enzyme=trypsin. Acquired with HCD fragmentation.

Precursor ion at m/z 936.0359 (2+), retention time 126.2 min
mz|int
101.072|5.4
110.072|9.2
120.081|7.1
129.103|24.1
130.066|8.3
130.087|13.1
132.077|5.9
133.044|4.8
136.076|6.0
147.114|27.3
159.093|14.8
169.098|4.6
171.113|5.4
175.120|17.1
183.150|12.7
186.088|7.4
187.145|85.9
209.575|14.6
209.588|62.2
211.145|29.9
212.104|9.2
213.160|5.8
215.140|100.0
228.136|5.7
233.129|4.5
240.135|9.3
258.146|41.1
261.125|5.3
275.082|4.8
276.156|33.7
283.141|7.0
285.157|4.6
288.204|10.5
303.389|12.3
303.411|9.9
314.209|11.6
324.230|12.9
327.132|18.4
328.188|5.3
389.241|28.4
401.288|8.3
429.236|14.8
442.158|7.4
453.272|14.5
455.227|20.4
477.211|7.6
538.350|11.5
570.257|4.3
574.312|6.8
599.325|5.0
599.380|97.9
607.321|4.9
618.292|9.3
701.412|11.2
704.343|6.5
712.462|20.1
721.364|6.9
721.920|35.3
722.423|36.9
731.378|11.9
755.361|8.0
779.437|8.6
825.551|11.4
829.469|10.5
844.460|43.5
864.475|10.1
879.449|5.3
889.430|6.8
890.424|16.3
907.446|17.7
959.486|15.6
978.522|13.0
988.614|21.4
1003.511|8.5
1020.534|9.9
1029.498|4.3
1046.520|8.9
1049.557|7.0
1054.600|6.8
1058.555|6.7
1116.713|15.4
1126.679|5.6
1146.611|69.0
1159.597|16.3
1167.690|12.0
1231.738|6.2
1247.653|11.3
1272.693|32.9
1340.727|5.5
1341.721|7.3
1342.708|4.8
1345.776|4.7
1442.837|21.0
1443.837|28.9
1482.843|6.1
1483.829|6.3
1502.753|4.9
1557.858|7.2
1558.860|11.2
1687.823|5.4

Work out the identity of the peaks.
147.11 y1
276.16 y2
389.24 y3
599.38 y5
712.46 y6
825.55 y7
988.61 y8
1116.71 y9
1231.74 y10
1345.78 y11
1442.84 y12
721.92 y12²⁺
1557.86 y13
779.44 y13²⁺
215.14 b2
314.21 b3
429.24 b4
755.36 b7
1046.52 b9
1159.60 b10
1272.69 b11
1482.84 b13
129.10 y1-H2O
130.09 y1-NH3
258.15 y2-H2O
1029.50 b9-NH3
187.15 a2
183.15 int(LP-CO)
211.15 int(LP)
212.10 int(PN)
213.16 int(LV)
324.23 int(LLP)
327.13 int(DPN)
328.19 int(LVD)
442.16 int(DPND)
453.27 int(PLIE)
455.23 int(PNDK)
618.29 int(PNDKY)
731.38 int(PNDKYL)
136.08 imm(Y)
722.42 y12²⁺+i
1443.84 y12+i
1558.86 y13+i

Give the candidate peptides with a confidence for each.
TLVDPNDKYLLPLIEK
P(correct): 99%
Alternatives: none in contention

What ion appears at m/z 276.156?
That peak, m/z 276.156, is y2: the last 2 residues (EK), charge 1+.